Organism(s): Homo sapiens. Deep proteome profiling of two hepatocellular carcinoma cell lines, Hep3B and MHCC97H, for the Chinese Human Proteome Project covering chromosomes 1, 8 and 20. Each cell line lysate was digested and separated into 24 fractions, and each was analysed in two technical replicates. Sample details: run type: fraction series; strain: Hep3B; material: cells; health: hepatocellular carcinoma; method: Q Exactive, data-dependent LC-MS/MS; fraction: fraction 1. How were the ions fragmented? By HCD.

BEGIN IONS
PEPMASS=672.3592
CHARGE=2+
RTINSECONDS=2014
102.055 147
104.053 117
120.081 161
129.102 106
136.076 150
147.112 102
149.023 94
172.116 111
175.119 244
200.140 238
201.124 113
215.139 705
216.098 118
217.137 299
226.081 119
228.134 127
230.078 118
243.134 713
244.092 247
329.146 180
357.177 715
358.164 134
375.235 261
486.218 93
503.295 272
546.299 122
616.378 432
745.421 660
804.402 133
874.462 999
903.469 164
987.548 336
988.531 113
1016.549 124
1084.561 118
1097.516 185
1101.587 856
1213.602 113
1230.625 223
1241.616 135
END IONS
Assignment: IENLEELQSLR
P(correct): 99%
Chemical formula: C57H98N16O21
Calculated monoisotopic mass: 1342.7092 Da
Error: -4.0 ppm
Matched intensity: 75%
From protein: Protein phosphatase 1 regulatory subunit 7 (PPP1R7, Q15435)
Protein positions: 113-123
Neutral mass: 1342.704 Da
Order not fixed by the main ion series: S9-L10
Assigned peaks:
102.055 immonium E
175.119 y1
200.140 internal NL-CO
201.124 internal SL
215.139 a2
216.098 internal QS
226.081 internal EN-H2O
228.134 internal NL
243.134 b2
244.092 internal EN
357.177 b3
375.235 y3
486.218 internal ENLE
503.295 y4
616.378 y5
745.421 y6
874.462 y7
987.548 y8
1084.561 y9-NH3
1101.587 y9
1213.602 y10-NH3
1230.625 y10